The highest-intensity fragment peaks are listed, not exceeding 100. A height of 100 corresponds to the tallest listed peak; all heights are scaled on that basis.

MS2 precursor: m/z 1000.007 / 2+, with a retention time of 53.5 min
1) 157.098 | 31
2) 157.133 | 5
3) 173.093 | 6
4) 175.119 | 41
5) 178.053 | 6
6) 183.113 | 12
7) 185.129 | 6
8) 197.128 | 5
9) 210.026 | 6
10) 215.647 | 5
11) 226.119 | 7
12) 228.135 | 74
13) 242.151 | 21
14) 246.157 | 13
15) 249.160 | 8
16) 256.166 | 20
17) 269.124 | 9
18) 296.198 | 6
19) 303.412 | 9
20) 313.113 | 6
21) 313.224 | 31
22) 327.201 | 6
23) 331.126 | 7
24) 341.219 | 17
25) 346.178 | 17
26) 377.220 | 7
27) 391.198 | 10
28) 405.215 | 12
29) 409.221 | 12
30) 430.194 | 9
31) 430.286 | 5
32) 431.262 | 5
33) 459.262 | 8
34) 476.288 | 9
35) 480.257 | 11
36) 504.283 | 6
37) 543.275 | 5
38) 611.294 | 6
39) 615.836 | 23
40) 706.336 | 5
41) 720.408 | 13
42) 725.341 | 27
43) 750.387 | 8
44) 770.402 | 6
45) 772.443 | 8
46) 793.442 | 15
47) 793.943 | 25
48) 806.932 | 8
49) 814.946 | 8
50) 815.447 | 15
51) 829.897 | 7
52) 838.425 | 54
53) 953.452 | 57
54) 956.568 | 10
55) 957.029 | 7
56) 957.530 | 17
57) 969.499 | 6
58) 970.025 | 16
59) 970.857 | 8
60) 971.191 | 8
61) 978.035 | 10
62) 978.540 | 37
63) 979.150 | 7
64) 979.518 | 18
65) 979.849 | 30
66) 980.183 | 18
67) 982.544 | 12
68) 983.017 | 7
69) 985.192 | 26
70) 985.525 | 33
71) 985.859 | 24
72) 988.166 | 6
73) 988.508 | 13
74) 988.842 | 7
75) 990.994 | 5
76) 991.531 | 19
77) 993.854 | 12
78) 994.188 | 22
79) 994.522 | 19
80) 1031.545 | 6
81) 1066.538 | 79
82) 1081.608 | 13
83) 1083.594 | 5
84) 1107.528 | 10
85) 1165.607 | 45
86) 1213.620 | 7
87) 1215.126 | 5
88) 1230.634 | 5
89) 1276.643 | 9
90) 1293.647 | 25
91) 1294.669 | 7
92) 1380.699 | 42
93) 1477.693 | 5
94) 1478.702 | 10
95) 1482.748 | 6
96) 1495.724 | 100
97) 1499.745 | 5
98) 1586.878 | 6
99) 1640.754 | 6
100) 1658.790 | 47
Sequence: VGALYDSQVIDINMAYAR
Probability correct: 0.99
Monoisotopic mass: 1997.9881 Da; Intensity explained: 50%; Backbone bonds with an ion: 16 of 17; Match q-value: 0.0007; Precursor neutral mass: 1997.999 Da
Explained peaks: 175.119 is y1 +R, 246.157 is y2 +A, 409.221 is y3 +Y, 480.257 is y4 +A, 611.294 is y5 +M, 725.341 is y6 +N, 838.425 is y7 +I, 953.452 is y8 +D, 1066.538 is y9 +I, 1165.607 is y10 +V, 1380.699 is y12 +SQ, 1495.724 is y13 +D, 1658.790 is y14 +Y, 829.897 is y14^2, 157.098 is b2 +VG, 228.135 is b3 +A, 341.219 is b4 +L, 504.283 is b5 +Y, 706.336 is b7 +DS, 1276.643 is y11-NH3, 1478.702 is y13-NH3, 313.224 is a4, 476.288 is a5, 990.994 is precursor-H2O^2, 157.133 is int. AL-CO, 185.129 is int. AL, 242.151 is int. GAL, 313.113 is int. DSQ-H2O, 331.126 is int. DSQ, 405.215 is int. GALY, 430.194 is int. DSQV

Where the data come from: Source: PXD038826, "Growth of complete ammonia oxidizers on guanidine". Sample organism: Candidatus Nitrospira inopinata. The proteins had been digested by trypsin. Instrument: Q Exactive HF, HCD.